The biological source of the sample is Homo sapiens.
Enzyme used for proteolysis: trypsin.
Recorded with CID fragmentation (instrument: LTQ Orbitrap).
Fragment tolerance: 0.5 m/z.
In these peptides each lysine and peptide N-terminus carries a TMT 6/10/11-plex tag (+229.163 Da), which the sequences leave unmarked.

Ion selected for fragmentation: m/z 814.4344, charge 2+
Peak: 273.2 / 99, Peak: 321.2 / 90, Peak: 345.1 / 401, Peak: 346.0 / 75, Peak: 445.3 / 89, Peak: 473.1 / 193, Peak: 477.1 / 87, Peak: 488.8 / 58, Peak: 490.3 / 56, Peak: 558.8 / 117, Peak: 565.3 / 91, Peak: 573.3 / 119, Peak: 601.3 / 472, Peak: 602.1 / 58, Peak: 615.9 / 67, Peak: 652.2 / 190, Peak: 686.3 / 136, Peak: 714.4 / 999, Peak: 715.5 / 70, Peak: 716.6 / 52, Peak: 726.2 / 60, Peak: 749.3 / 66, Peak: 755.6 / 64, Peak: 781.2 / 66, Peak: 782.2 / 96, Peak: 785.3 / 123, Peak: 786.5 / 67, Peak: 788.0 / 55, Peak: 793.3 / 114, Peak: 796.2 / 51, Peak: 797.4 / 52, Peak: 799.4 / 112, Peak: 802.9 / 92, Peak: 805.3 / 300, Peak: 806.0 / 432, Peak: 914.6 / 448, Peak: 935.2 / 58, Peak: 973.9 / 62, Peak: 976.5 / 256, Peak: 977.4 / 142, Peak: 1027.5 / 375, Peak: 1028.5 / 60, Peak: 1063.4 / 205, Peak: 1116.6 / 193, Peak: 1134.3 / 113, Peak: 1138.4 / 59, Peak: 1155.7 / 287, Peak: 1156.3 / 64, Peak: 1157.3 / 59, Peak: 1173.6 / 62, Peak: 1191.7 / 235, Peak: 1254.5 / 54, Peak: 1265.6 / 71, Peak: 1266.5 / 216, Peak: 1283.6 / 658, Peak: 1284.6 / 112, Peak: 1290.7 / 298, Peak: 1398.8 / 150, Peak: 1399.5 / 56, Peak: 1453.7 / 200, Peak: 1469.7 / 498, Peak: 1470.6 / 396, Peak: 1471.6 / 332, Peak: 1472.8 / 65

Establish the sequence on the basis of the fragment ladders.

Charge 2+ and m/z 814.4344 put the neutral mass of the precursor at 1626.854 Da.

y series, read from the C-terminus, starting from water plus a proton (19.018):
y? 565.3: +546.3 = an unresolved gap
y? 652.2: +86.9 = S
y? 914.6: +262.4 = a mass that would fit D + F, or D + M(+15.99), or M + M, or V + Y
y? 1027.5: +112.9 = L/I
y? 1155.7: +128.2 = Q
y? 1283.6: +127.9 = Q
Beyond the last y ion, up to the whole peptide (MH+): 344.3 = D with the terminal +229.16

Series: b; read from: N-terminus; start: a proton (1.007):
b1 345.1: +344.1 = D with the terminal +229.16
b2 473.1: +128.0 = Q
b3 601.3: +128.2 = Q
b4 714.4: +113.1 = L/I
b6 976.5: +262.1 = a mass that would fit D + F, or D + M(+15.99), or M + M, or V + Y
b7 1063.4: +86.9 = S
b8 1134.3: +70.9 = A
b9 1191.7: +57.4 = G
b10 1290.7: +99.0 = V
b11 1453.7: +163.0 = Y
Spacing between the final b ion and MH+ minus water: 156.2 = R

Together the steps give DQQL[262.1]SAGVYR, with each open stretch written as its mass. I and L are not distinguished.

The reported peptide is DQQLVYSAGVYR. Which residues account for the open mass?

- VY: calculated 262.132, observed 262.1
The peptide's calculated mass is 1626.857 Da.

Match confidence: high
Matched peaks: 321.2 is y2-NH3, 345.1 is b1, 445.3 is a2, 473.1 is b2, 477.1 is y4-NH3, 565.3 is y5, 573.3 is a3, 601.3 is b3, 602.1 is b3 iso1, 652.2 is y6, 686.3 is a4, 714.4 is b4, 715.5 is b4 iso1, 785.3 is a5, 796.2 is b5-NH3, 797.4 is y7-H2O, 805.3 is p-H2O^2+, 914.6 is y8, 976.5 is b6, 977.4 is b6 iso1, 1027.5 is y9, 1028.5 is y9 iso1, 1063.4 is b7, 1116.6 is b8-H2O, 1134.3 is b8, 1138.4 is y10-NH3, 1155.7 is y10, 1173.6 is b9-H2O, 1191.7 is b9, 1265.6 is y11-H2O, 1266.5 is y11-NH3, 1283.6 is y11, 1284.6 is y11 iso1, 1290.7 is b10, 1453.7 is b11